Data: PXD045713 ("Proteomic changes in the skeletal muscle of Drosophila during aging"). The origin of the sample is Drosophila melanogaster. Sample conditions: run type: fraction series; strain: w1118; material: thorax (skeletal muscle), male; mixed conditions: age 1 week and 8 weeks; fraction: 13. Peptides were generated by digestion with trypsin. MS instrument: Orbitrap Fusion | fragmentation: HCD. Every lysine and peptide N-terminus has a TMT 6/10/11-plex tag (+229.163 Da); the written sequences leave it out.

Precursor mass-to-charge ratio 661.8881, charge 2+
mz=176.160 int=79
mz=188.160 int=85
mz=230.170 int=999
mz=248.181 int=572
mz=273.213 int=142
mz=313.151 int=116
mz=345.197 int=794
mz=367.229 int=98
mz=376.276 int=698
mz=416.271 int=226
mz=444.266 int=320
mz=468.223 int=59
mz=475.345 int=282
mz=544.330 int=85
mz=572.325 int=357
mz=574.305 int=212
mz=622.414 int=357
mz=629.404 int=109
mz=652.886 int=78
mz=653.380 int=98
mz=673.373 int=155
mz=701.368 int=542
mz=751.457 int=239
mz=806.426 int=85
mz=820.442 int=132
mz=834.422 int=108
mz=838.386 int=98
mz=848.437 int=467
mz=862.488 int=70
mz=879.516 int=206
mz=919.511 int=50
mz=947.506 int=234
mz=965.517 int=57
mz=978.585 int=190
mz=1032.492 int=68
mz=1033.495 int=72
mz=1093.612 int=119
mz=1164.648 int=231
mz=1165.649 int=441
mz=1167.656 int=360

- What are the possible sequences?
  DVQEFVK
Est. probability: 99%
Other contenders: none found

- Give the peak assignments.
  y1 376.276, y2 475.345, y3 622.414, y4 751.457, y5 879.516, y6 978.585, b1 345.197, b2 444.266, b3 572.325, b4 701.368, b5 848.437, b6 947.506, y4-H2O^2+ 367.229, y5-NH3 862.488, a2 416.271, a3 544.330, a4 673.373, a5 820.442, a6 919.511, precursor-H2O^2+ 652.886, precursor-NH3^2+ 653.380, tag ion 230.170

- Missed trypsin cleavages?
  It has none.